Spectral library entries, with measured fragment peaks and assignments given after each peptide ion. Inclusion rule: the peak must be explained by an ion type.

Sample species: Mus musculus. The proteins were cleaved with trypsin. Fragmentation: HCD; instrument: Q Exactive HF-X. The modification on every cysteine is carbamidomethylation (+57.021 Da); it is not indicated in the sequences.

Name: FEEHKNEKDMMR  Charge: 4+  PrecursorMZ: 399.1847
102.055 6 imm(E)
110.072 10 imm(H)
120.081 100 imm(F)
175.119 8 y1
249.125 7 a2
277.118 2 b2
306.160 7 y2
348.170 2 b8³⁺
396.860 3 y9³⁺
437.198 14 y3
462.205 3 y7²⁺
482.887 5 y11³⁺
483.224 9 y11³⁺ isotope
526.257 6 y8²⁺
552.226 22 y4
594.786 8 y9²⁺
Certainty: very strong